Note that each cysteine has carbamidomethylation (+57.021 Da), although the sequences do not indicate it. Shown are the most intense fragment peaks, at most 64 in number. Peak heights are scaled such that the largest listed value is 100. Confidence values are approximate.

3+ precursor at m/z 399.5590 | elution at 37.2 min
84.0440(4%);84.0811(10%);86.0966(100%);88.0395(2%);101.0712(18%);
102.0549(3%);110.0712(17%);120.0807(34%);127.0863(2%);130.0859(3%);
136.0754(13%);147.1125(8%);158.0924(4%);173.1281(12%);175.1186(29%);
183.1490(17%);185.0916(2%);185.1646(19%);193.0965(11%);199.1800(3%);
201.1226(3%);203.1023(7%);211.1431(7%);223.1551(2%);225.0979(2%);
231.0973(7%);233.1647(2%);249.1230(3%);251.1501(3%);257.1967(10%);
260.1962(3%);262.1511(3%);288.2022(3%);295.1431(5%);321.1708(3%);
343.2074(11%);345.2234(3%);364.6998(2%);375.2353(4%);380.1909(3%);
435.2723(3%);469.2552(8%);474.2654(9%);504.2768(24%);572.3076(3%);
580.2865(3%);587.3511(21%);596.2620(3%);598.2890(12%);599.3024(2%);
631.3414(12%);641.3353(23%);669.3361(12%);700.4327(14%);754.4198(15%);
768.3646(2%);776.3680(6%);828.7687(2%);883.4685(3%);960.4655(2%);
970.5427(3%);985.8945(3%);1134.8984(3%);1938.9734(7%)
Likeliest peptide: LVTELHELSR 99%
Modified residues: none | Theoretical neutral mass: 1195.6561 Da | Protein match: Coiled-coil domain-containing protein 51 (A0A3Q0KGW8) | Residues: 107-116 | Taxon: Schistosoma mansoni | Observed mass: 1195.655 Da
What each peak is:
84.0440(4%) <immonium E-H2O>;84.0811(10%) <n/a>;86.0966(100%) <immonium L/I>;88.0395(2%) <n/a>;101.0712(18%) <n/a>;
102.0549(3%) <immonium E>;110.0712(17%) <immonium H>;120.0807(34%) <n/a>;127.0863(2%) <n/a>;130.0859(3%) <n/a>;
136.0754(13%) <n/a>;147.1125(8%) <n/a>;158.0924(4%) <y1-NH3>;173.1281(12%) <internal-VT-CO>;175.1186(29%) <y1>;
183.1490(17%) <n/a>;185.0916(2%) <n/a>;185.1646(19%) <a2>;193.0965(11%) <n/a>;199.1800(3%) <n/a>;
201.1226(3%) <internal-VT>;203.1023(7%) <internal-TE-CO>;211.1431(7%) <n/a>;223.1551(2%) <internal-LH-CO>;225.0979(2%) <n/a>;
231.0973(7%) <internal-TE>;233.1647(2%) <n/a>;249.1230(3%) <n/a>;251.1501(3%) <internal-LH>;257.1967(10%) <n/a>;
260.1962(3%) <n/a>;262.1511(3%) <y2>;288.2022(3%) <n/a>;295.1431(5%) <n/a>;321.1708(3%) <y5++>;
343.2074(11%) <n/a>;345.2234(3%) <n/a>;364.6998(2%) <n/a>;375.2353(4%) <y3>;380.1909(3%) <internal-ELH>;
435.2723(3%) <n/a>;469.2552(8%) <n/a>;474.2654(9%) <n/a>;504.2768(24%) <y4>;572.3076(3%) <n/a>;
580.2865(3%) <n/a>;587.3511(21%) <n/a>;596.2620(3%) <n/a>;598.2890(12%) <n/a>;599.3024(2%) <n/a>;
631.3414(12%) <n/a>;641.3353(23%) <y5>;669.3361(12%) <n/a>;700.4327(14%) <n/a>;754.4198(15%) <y6>;
768.3646(2%) <n/a>;776.3680(6%) <n/a>;828.7687(2%) <n/a>;883.4685(3%) <y7>;960.4655(2%) <n/a>;
970.5427(3%) <n/a>;985.8945(3%) <n/a>;1134.8984(3%) <n/a>;1938.9734(7%) <n/a>

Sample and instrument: The biological source of the sample is Schistosoma mansoni. Sample conditions: material: esophageal fragment of adult worm; time: adult, 45 days after mouse infection. Proteolysis: trypsin. What were the spectra measured on? Q Exactive HF.